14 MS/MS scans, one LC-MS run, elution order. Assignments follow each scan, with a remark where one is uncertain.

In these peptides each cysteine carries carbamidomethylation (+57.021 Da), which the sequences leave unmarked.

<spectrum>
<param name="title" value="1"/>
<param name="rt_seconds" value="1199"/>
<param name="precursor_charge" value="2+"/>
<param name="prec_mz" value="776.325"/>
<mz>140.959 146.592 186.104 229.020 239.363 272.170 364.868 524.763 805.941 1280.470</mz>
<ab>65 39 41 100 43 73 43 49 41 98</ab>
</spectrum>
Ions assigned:
- y(2), 272.170
- b(9), 1280.470
What it could be:
  CQENFYHWDPR, 0.60
  something else, 0.40
Observed mass: 1550.635 Da

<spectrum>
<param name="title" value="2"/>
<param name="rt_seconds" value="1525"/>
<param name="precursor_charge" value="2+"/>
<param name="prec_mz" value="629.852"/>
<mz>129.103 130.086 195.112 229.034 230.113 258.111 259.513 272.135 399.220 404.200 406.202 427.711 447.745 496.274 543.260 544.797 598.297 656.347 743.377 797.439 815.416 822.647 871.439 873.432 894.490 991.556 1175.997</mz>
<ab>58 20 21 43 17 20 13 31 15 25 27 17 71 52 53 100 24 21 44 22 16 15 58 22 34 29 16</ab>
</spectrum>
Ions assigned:
- y(1)-H2O, 129.103
- y(1)-NH3, 130.086
- int PP, 195.112
- y(7)^2+, 399.220
- y(3), 404.200
- y(8)^2+, 447.745
- y(9)^2+, 496.274
- y(10)^2+, 544.797
- y(7), 797.439
- y(8), 894.490
- y(9), 991.556
What it could be:
  VAPPPPAPKPCK, 0.90
Modifications: only the fixed ones; Monoisotopic mass: 1257.6904 Da; Backbone bonds with an ion: 5 of 11; Observed mass: 1257.689 Da
Further peaks fit a co-eluting peptide: KLQESTQTVQSLHGSSR (3+, m/z 629.33): y(4) 406.202, y(6) 656.347, y(7) 743.377, y(8) 871.439

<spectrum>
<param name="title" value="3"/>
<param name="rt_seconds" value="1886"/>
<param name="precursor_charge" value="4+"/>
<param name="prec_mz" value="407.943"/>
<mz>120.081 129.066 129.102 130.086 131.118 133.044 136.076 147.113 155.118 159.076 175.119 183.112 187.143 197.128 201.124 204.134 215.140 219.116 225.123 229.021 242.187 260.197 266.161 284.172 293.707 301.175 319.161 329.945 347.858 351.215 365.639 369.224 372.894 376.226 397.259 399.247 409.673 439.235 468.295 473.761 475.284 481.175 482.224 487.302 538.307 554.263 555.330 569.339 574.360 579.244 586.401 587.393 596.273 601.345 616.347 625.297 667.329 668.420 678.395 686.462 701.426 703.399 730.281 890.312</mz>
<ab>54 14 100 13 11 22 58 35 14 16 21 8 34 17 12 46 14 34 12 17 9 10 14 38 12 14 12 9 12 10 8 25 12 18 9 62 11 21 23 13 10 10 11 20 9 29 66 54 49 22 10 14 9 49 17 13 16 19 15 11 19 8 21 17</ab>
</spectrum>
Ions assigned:
- b(2), 129.066
- y(1)-H2O, 129.102
- y(1)-NH3, 130.086
- imm. C(cam), 133.044
- imm. Y, 136.076
- y(1), 147.113
- y(2)-H2O, 266.161
- y(2), 284.172
- y(3), 397.259
- y(4), 468.295
- b(8)^2+, 481.175
- y(5)-NH3, 538.307
- y(5), 555.330
- y(6), 668.420
What it could be:
  AGEEHYNCISALHK, 0.99
Modifications: only the fixed ones; Monoisotopic mass: 1627.7413 Da; Backbone bonds with an ion: 7 of 13; Observed mass: 1627.743 Da
Further peaks fit a co-eluting peptide: KFYDANYDGK (3+, m/z 407.52): y(2) 204.134, y(3) 319.161, b(3) 439.235, y(4) 482.224, b(4) 554.263, y(5) 596.273, b(5) 625.297

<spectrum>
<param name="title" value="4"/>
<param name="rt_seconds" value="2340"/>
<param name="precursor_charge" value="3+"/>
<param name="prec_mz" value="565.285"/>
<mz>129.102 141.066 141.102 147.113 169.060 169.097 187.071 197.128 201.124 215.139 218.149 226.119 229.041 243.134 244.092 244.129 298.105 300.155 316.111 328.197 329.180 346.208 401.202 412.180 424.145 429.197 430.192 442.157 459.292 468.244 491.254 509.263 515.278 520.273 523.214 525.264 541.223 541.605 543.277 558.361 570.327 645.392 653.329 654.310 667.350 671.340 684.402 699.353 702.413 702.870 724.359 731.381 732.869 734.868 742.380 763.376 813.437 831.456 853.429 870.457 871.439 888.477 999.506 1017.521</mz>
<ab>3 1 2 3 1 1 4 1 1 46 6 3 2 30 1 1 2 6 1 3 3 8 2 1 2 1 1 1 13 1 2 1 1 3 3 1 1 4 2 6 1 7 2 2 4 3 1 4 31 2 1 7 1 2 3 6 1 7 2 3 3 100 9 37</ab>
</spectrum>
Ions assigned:
- a(2), 141.102
- b(2), 169.097
- b(3), 226.119
- y(17)^3+, 541.605
- y(6), 570.327
- y(14)-CH4SO^2+, 667.350
- y(14)^2+, 699.353
- y(15)-CH4SO^2+, 702.870
- y(16)-CH4SO^2+, 731.381
- y(15)^2+, 734.868
- y(16)^2+, 763.376
What it could be:
  APGAGGPSRPEM[Oxidation]PVGAAR, 0.60
  something else, 0.40
Observed mass: 1692.833 Da
Further peaks fit a co-eluting peptide: IEGEGSVLQAK (2+, m/z 565.81): y(1) 147.113, y(2) 218.149, b(2) 243.134, b(3) 300.155, y(3) 346.208, b(4) 429.197, y(4) 459.292, y(5) 558.361, y(6) 645.392, y(7) 702.413, y(8) 831.456, y(9) 888.477, y(10) 1017.521

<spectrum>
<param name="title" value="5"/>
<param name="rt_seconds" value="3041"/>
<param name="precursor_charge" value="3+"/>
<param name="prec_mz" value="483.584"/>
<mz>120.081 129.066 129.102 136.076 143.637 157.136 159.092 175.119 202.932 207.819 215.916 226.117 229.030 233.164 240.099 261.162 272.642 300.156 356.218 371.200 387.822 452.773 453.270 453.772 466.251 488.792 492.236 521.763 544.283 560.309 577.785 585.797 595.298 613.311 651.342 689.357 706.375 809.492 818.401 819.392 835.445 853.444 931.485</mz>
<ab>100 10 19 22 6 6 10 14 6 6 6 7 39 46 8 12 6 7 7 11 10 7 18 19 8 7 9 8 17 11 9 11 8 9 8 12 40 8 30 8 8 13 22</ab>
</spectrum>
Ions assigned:
- imm. F, 120.081
- y(1), 175.119
- a(2), 233.164
- b(2), 261.162
- y(7)^2+, 466.251
- y(8)-NH3^2+, 521.763
- y(4), 560.309
- y(9)-H2O^2+, 585.797
- y(10)^2+, 651.342
- y(5), 689.357
- y(6), 818.401
- y(7), 931.485
What it could be:
  FLEQLEEQEKR, 0.99
Modifications: none; Monoisotopic mass: 1447.7307 Da; Backbone bonds with an ion: 7 of 10; Observed mass: 1447.730 Da

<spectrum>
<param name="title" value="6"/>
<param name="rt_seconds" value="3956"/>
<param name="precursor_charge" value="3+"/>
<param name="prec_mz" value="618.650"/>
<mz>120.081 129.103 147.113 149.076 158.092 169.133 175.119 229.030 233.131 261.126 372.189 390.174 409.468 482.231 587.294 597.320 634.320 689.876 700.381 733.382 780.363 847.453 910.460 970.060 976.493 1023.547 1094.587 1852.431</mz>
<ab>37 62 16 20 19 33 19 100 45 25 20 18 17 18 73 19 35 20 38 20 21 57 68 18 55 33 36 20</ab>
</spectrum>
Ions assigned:
- y(1)-NH3, 158.092
- y(1), 175.119
- a(2), 233.131
- b(2), 261.126
- b(3), 390.174
- y(10)^2+, 597.320
- y(5), 634.320
- y(7), 910.460
- y(8), 1023.547
- y(9), 1094.587
What it could be:
  M[Oxidation]LESPSVAIYIKDESR, 0.99
Modifications: oxidation on M1; Monoisotopic mass: 1852.9241 Da; Backbone bonds with an ion: 8 of 15; Observed mass: 1852.928 Da

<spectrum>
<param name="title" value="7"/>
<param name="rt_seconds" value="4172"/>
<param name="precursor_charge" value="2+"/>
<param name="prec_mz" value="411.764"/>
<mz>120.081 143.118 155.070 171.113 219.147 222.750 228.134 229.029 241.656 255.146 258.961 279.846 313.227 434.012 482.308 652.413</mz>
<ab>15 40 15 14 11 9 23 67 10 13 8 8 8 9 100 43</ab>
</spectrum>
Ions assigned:
- a(2), 143.118
- b(2), 171.113
- b(3), 228.134
- y(4)^2+, 241.656
- y(2)-NH3, 255.146
- y(4), 482.308
- y(6), 652.413
What it could be:
  GLGLPLPR, 0.90
Modifications: none; Monoisotopic mass: 821.5123 Da; Backbone bonds with an ion: 3 of 7; Observed mass: 821.513 Da

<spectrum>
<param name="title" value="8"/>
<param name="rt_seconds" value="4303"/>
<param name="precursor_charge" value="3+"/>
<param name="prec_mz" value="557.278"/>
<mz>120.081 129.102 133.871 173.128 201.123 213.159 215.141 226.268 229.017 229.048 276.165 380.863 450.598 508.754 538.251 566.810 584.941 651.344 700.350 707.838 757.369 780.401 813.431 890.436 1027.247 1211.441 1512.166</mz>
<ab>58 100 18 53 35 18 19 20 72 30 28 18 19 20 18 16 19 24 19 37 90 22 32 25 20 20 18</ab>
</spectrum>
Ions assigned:
- imm. F, 120.081
- a(2), 129.102
- y(2), 276.165
- y(5), 651.344
- y(11)^2+, 707.838
- y(12)^2+, 757.369
- y(6), 780.401
- b(8), 890.436
What it could be:
  GVVDRFSEEFVETR, 0.90
Modifications: none; Monoisotopic mass: 1668.8107 Da; Backbone bonds with an ion: 5 of 13; Observed mass: 1668.812 Da

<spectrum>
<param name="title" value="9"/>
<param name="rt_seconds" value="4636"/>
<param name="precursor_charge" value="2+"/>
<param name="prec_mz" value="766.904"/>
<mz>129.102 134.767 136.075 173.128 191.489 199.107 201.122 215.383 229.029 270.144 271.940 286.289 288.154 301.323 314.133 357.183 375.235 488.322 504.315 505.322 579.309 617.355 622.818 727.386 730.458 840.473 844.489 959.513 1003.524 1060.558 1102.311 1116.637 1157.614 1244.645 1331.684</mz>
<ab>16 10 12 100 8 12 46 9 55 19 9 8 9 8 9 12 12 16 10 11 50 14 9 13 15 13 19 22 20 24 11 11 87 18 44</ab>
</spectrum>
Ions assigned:
- imm. Y, 136.075
- a(2), 173.128
- b(2), 201.122
- b(3)-H2O, 270.144
- b(3), 288.154
- y(7), 727.386
- y(8), 840.473
- y(9), 1003.524
- y(10), 1116.637
What it could be:
  SLSELYLGNNPGLR, 0.90
Modifications: none; Monoisotopic mass: 1531.7995 Da; Backbone bonds with an ion: 6 of 13; Observed mass: 1531.793 Da
Further peaks fit a co-eluting peptide: SLSSPTDNLELSLR (2+, m/z 766.40): y(3) 375.235, y(4) 488.322, y(7) 844.489, y(8) 959.513, y(9) 1060.558, y(10) 1157.614, y(11) 1244.645, y(12) 1331.684

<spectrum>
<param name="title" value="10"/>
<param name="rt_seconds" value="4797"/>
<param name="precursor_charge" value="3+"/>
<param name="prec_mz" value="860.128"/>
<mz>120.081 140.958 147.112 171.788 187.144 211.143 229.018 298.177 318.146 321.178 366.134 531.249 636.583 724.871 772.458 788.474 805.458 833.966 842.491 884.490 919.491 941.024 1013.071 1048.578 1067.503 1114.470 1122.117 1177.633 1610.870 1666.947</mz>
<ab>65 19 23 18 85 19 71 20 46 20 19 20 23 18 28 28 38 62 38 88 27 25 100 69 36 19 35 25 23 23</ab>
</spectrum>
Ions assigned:
- imm. F, 120.081
- y(1), 147.112
- int PL, 211.143
- b(3)-H2O, 318.146
- y(3), 321.178
- y(14)^2+, 805.458
- y(15)^2+, 833.966
- y(8), 842.491
- y(16)^2+, 884.490
- y(17)^2+, 941.024
- y(19)^2+, 1013.071
- y(20)^2+, 1048.578
- y(21)^2+, 1122.117
- y(15), 1666.947
What it could be:
  FSTFAGSITGPLYTHRPPITISSK, 0.90
Modifications: none; Monoisotopic mass: 2577.3591 Da; Backbone bonds with an ion: 10 of 23; Observed mass: 2577.362 Da

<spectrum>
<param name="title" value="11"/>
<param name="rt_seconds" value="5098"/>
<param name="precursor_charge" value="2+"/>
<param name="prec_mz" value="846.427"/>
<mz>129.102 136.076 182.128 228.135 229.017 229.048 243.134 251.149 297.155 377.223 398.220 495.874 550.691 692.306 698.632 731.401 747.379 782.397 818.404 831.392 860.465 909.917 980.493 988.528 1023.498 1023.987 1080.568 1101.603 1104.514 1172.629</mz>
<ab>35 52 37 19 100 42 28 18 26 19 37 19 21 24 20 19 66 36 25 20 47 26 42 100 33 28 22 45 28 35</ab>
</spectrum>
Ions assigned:
- y(6), 747.379
- y(7), 860.465
- y(8), 988.528
- y(9), 1101.603
- y(10), 1172.629
What it could be:
  VSEGM[Oxidation]ALQLGCLELR, 0.90
Modifications: oxidation on M5; Monoisotopic mass: 1690.8382 Da; Backbone bonds with an ion: 5 of 14; Observed mass: 1690.839 Da

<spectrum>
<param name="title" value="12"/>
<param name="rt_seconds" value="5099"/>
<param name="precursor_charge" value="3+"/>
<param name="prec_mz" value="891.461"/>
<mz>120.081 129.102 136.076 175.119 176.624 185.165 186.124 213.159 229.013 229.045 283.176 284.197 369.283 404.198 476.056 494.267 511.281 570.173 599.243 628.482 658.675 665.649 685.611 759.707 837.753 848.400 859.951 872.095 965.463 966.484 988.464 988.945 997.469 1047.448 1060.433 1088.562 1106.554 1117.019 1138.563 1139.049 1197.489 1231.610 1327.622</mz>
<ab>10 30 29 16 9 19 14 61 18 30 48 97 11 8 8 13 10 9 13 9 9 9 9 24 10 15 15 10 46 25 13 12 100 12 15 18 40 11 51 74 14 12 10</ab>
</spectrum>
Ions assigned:
- imm. F, 120.081
- y(1), 175.119
- a(2), 185.165
- int GK, 186.124
- b(2), 213.159
- int PGK, 283.176
- b(3), 284.197
- y(9)^2+, 599.243
- y(16)-CH4SO^2+, 965.463
- y(16)-H2O^2+, 988.464
- y(16)-NH3^2+, 988.945
- y(16)^2+, 997.469
- y(8), 1060.433
- y(19)-CH4SO^2+, 1106.554
- y(19)^2+, 1138.563
- y(9), 1197.489
What it could be:
  VLALPGKPPFLTQLHSCFQTM[Oxidation]DR, 0.90
Modifications: oxidation on M21; Monoisotopic mass: 2671.3614 Da; Backbone bonds with an ion: 7 of 22; Observed mass: 2671.361 Da

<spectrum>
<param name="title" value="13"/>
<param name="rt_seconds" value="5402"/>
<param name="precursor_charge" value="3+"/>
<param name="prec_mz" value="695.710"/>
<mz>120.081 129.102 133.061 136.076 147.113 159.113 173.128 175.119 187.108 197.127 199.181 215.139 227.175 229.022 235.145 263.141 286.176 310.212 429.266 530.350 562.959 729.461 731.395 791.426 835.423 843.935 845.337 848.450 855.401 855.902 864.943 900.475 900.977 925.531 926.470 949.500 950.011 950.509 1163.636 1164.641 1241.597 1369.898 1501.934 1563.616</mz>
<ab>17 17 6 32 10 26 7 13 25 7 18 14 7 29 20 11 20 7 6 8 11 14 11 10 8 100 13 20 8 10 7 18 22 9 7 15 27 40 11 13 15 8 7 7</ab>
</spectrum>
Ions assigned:
- a(2), 159.113
- y(1), 175.119
- b(2), 187.108
- b(3), 286.176
- int VLP, 310.212
- y(15)-NH3^2+, 835.423
- y(15)^2+, 843.935
- y(16)^2+, 900.475
- y(16)^2+ iso1, 900.977
- y(17)^2+, 950.011
- y(17)^2+ iso1, 950.509
What it could be:
  SVVLPELIELSRDEGSSVR, 0.60
  something else, 0.40
Observed mass: 2084.108 Da

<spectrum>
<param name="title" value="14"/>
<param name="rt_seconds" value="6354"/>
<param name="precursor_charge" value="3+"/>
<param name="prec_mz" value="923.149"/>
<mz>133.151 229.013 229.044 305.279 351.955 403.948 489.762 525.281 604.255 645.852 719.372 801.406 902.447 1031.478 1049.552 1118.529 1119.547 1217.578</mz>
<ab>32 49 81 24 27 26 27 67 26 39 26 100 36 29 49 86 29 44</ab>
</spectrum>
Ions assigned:
- b(9)^2+, 489.762
- b(10)^2+, 525.281
- b(12)^2+, 645.852
- y(8), 801.406
- y(9), 902.447
- y(10), 1031.478
- b(10), 1049.552
- y(11), 1118.529
- y(12), 1217.578
What it could be:
  VVVCHVVGQAIQFLVSETPALGAGCR, 0.90
Modifications: only the fixed ones; Monoisotopic mass: 2766.4309 Da; Backbone bonds with an ion: 8 of 25; Observed mass: 2766.425 Da

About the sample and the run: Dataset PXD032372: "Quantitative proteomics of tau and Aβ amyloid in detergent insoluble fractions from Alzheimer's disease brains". Sample organism: Homo sapiens. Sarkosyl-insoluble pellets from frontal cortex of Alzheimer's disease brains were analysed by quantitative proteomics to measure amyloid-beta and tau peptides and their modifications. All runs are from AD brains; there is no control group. Conditions of this sample: material: frontal cortex; clinical group: Alzheimer's disease. Digest: trypsin. These are HCD spectra acquired on Orbitrap Eclipse.